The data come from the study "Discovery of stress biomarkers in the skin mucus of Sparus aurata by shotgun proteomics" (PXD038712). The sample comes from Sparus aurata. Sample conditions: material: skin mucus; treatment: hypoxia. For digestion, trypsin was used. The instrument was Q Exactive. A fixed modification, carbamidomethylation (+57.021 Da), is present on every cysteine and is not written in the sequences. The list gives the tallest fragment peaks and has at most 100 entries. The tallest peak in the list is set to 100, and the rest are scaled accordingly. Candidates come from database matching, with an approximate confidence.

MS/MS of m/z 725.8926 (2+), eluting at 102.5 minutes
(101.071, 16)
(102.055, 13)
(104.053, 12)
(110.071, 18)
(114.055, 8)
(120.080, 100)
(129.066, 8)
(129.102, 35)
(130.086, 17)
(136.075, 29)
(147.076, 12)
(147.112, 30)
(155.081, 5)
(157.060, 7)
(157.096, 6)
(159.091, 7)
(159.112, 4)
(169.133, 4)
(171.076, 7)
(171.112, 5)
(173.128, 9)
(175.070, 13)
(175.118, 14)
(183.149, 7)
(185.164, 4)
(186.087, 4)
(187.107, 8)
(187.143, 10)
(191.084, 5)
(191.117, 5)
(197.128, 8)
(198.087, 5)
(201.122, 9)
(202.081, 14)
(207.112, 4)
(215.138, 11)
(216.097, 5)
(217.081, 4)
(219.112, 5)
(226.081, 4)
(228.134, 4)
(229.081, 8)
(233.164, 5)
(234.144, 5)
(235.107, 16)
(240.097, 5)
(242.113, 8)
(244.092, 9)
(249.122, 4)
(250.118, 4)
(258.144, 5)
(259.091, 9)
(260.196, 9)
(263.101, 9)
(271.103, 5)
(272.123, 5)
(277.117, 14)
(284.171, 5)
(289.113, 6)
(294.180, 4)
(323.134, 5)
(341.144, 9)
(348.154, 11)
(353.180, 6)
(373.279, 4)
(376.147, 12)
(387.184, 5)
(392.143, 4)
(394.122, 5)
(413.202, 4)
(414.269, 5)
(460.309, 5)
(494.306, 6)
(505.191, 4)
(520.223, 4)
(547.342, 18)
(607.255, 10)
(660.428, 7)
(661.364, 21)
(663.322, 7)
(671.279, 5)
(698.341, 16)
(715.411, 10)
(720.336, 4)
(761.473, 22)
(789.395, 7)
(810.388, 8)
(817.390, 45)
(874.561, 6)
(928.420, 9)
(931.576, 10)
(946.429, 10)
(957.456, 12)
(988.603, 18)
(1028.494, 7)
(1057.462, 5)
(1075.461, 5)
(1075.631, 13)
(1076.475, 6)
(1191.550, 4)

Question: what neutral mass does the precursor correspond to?
1449.771 Da, i.e. (m/z − 1.00728) × 2.

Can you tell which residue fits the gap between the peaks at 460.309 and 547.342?
A residue mass of 87.032, that of serine (S), matches the observed gap of 87.033.

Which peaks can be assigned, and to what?
147.11: y1 +K, 260.20: y2 +L, 373.28: y3 +L, 460.31: y4 +S, 547.34: y5 +S, 660.43: y6 +I, 761.47: y7 +T, 874.56: y8 +L, 931.58: y9 +G, 988.60: y10 +G, 1075.63: y11 +S, 175.07: b2 +SS, 376.15: b4 +SN, 129.10: y1-H2O, 130.09: y1-NH3, 157.06: b2-H2O, 244.09: b3-H2O, 147.08: a2, 202.08: int SGG, 228.13: int GGL, 271.10: int SSN-H2O, 289.11: int SSN

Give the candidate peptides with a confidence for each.
1) SSSNSGGLTISSLLK 99%